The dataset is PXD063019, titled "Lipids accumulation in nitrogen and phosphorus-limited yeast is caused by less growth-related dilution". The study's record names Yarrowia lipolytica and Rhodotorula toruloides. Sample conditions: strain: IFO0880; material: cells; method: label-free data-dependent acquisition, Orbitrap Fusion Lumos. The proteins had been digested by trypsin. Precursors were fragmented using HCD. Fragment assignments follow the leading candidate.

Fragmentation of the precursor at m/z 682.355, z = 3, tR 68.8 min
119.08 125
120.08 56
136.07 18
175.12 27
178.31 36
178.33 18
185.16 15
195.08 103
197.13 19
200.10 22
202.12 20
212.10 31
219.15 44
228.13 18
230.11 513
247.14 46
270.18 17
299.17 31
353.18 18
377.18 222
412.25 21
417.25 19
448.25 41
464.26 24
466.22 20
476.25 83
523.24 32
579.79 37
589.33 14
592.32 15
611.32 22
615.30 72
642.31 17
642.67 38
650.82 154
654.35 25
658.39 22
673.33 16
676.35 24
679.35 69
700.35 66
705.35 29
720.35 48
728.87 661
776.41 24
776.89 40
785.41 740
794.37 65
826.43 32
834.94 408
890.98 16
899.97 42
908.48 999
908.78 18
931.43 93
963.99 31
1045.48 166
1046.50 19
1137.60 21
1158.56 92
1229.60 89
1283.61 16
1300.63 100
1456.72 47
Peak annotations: y1 (175.12) | y4 (464.26) | y5 (592.32) | y6 (679.35) | y7 (794.37) | y8 (931.43) | y8²⁺ (466.22) | y9 (1045.48) | y9²⁺ (523.24) | y10 (1158.56) | y10²⁺ (579.79) | y11 (1229.60) | y11²⁺ (615.30) | y12 (1300.63) | y12²⁺ (650.82) | y13²⁺ (700.35) | y14 (1456.72) | y14²⁺ (728.87) | y15²⁺ (785.41) | y16²⁺ (834.94) | y17²⁺ (908.48) | b2 (230.11) | b3 (377.18) | b4 (476.25) | b5 (589.33) | y12-NH3 (1283.61) | y12-NH3²⁺ (642.31) | y14-NH3²⁺ (720.35) | y15-H2O²⁺ (776.41) | y15-NH3²⁺ (776.89) | y16-NH3²⁺ (826.43) | y17-NH3²⁺ (899.97) | y18-NH3²⁺ (963.99) | b2-H2O (212.10) | a2 (202.12) | a4 (448.25) | parent-H2O³⁺ (676.35) | internal FV-CO (219.15) | internal LN (228.13) | internal FV (247.14) | internal VIG (270.18) | internal ALN (299.17) | internal FVIG (417.25) | immonium F (120.08)
Top hit: TQFVIGVAALNHDSQFAAR (prob. 99%)
PTMs: none | Matched intensity: 90% | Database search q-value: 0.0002 | Observed mass: 2044.043 Da | Stretches of unproven order: T1-Q2, F16-A18